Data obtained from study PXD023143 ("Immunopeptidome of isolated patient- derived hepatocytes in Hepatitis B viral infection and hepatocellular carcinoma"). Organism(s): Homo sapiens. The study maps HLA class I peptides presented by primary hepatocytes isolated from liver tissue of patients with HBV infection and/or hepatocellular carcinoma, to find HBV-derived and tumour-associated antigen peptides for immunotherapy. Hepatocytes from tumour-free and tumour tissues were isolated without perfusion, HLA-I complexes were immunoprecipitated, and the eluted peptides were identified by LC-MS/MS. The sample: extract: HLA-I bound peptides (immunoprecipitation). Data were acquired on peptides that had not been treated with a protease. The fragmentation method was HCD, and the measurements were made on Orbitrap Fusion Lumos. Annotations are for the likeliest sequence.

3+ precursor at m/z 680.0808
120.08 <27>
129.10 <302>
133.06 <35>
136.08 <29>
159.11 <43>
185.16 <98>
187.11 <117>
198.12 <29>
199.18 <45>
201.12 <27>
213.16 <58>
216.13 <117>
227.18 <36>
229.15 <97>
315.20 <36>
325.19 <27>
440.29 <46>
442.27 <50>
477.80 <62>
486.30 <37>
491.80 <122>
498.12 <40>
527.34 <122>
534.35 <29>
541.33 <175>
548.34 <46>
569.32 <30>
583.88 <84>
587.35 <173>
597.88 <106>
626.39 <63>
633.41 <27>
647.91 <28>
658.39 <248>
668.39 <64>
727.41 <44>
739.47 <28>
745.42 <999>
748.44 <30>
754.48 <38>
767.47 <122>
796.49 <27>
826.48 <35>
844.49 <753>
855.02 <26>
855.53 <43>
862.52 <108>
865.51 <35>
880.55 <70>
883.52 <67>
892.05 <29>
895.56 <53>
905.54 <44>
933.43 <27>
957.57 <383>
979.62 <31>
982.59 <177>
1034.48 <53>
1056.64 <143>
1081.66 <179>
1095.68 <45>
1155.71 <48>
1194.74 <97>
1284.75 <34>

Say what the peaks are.
745.42 [y7], 844.49 [y8], 957.57 [y9], 658.39 [y6], 1081.66 [b10], 982.59 [b9], 541.33 [b10 2+], 587.35 [y5], 1056.64 [y10], 491.80 [b9 2+], 187.11 [b2], 216.13 [internal-SK], 862.52 [y16 2+], 597.88 [b11 2+], 185.16 [internal-VI-CO], 229.15 [y2], 1194.74 [b11], 883.52 [b8], 668.39 [internal-PTLKEV], 626.39 [b6], 213.16 [internal-VI], 442.27 [b8 2+], 1155.71 [y11], 440.29 [internal-KPTL], 905.54 [b17 2+], 727.41 [y7-H2O], 159.11 [a2], 855.53 [a8], 754.48 [b7], 486.30 [y4], 315.20 [b3], 865.51 [b8-H2O], 826.48 [y8-H2O], 1284.75 [y12], 198.12 [internal-SK-H2O], 855.02 [b16 2+]

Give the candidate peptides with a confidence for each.
* VSKPTLKEVVIVSATRTPI	near certain

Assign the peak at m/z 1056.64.
The annotation at m/z 1056.64 is y10, which stands for the last 10 residues (VIVSATRTPI), charge 1+.